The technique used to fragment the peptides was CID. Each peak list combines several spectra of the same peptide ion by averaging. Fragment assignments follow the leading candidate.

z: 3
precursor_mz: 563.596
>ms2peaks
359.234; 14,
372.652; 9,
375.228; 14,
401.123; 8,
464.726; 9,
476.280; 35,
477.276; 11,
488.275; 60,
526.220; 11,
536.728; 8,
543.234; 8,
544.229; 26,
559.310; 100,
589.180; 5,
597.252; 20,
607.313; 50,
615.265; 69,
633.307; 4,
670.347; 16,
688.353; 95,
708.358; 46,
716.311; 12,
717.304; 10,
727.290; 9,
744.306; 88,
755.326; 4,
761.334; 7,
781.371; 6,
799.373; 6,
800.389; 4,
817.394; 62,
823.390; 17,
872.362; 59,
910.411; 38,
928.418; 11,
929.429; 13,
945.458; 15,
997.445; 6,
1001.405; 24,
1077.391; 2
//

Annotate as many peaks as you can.
359.234  y3+ +ALR
488.275  y4+ +E
559.310  y5+ +A
688.353  y6+ +E
817.394  y7+ +E
945.458  y8+ +Q
544.229  b4+
615.265  b5+ +A
744.306  b6+ +E
372.652  b6++
872.362  b7+ +Q
1001.405  b8+ +E
670.347  y6-H2O+
928.418  y8-NH3+
526.220  b4-H2O+
597.252  b5-H2O+
716.311  a6+
717.304  a6+ isotope

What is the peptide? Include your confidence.
EREEAEQEEAEALR (prob. 99%)

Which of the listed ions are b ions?
b4, b5, b6, b7 and b8.

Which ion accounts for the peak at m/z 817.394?
m/z 817.394 is identified as y7+, representing the last 7 residues (EEAEALR), charge 1+.